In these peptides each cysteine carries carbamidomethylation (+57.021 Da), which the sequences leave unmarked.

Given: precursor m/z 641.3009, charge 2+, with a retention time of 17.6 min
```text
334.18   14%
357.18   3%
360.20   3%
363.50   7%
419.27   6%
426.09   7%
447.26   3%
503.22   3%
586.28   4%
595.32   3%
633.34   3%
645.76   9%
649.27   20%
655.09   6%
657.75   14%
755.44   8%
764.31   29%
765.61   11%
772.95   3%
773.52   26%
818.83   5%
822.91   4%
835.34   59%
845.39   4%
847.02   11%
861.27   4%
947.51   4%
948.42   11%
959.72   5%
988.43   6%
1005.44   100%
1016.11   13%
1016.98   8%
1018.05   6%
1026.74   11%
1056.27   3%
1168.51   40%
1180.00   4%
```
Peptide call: IYGLADCEQGR, near certain
Formula: C53H84N16O19S | Error: +4.1 ppm | Bonds covered: 7 of 10 | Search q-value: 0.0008 | Source protein: glucan endo-1,3-beta-D-glucosidase (P43SY_008208, A0AAD5LZV6) | Location: 78-88 | Observed mass: 1280.587 Da | Order not shown by the fragments: C7-E8, Q9-R11
Peaks accounted for:
```text
334.18   14% "b3+"
357.18   3% "internal GLAD"
360.20   3% "y3+"
363.50   7% "none"
419.27   6% "none"
426.09   7% "none"
447.26   3% "b4+"
503.22   3% "y9++"
586.28   4% "none"
595.32   3% "none"
633.34   3% "none"
645.76   9% "none"
649.27   20% "y5+"
655.09   6% "none"
657.75   14% "none"
755.44   8% "none"
764.31   29% "y6+"
765.61   11% "none"
772.95   3% "none"
773.52   26% "none"
818.83   5% "none"
822.91   4% "none"
835.34   59% "y7+"
845.39   4% "none"
847.02   11% "none"
861.27   4% "none"
947.51   4% "none"
948.42   11% "y8+"
959.72   5% "none"
988.43   6% "y9-NH3+"
1005.44   100% "y9+"
1016.11   13% "none"
1016.98   8% "none"
1018.05   6% "none"
1026.74   11% "none"
1056.27   3% "none"
1168.51   40% "y10+"
1180.00   4% "none"
```

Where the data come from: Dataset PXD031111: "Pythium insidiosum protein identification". The sample analysed here came from Pythium sp. PV So7. Sample conditions: strain: Pi-S; material: cell-free culture filtrate; medium: Sabouraud dextrose broth; time: 7 days; treatment: 25 °C (ambient temperature). Protease: trypsin. Tandem mass spectra were obtained on Bruker Daltonics micrOTOF series.